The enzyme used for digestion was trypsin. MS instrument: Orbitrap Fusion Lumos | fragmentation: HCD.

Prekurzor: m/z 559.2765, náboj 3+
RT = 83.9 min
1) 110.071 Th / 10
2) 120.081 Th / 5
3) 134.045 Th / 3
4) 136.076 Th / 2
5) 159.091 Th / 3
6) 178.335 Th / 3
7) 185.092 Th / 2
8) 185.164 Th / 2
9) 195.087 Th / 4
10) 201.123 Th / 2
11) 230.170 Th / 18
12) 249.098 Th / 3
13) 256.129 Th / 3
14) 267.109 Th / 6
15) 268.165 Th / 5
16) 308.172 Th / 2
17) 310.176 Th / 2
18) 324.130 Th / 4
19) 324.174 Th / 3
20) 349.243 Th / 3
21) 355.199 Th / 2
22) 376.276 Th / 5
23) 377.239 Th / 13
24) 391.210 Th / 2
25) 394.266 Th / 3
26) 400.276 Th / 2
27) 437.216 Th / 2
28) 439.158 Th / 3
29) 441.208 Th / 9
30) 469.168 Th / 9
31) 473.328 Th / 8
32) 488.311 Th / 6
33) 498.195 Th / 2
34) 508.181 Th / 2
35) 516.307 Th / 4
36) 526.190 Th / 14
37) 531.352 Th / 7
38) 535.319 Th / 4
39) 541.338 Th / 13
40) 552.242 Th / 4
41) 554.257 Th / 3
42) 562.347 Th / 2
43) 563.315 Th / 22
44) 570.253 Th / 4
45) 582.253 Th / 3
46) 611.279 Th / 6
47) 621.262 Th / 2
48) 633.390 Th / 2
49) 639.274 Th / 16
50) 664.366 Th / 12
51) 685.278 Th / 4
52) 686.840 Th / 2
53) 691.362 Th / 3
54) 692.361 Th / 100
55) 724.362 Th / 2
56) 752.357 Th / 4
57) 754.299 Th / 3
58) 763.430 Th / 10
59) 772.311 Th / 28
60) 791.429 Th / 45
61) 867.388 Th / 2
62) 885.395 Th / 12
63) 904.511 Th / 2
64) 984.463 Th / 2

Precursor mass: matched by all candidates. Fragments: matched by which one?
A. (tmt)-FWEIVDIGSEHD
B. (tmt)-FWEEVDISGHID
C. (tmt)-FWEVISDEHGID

C.

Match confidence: 99%
Marked peaks: 134.045 (y1), 441.208 (y4), 570.253 (y5), 685.278 (y6), 772.311 (y7), 885.395 (y8), 984.463 (y9), 377.239 (b1), 563.315 (b2), 692.361 (b3), 791.429 (b4), 904.511 (b5), 686.840 (b9++), 552.242 (y5-H2O), 754.299 (y7-H2O), 867.388 (y8-H2O), 349.243 (a1), 535.319 (a2), 664.366 (a3), 763.430 (a4), 195.087 (internal-HG), 201.123 (internal-IS), 249.098 (internal-EH-H2O), 267.109 (internal-EH), 308.172 (internal-HGI), 324.130 (internal-EHG), 437.216 (internal-EHGI), 439.158 (internal-DEHG), 469.168 (internal-SDEH), 110.071 (Imm-H), 120.081 (Imm-F), 159.091 (Imm-W), 230.170 (cleaved tag)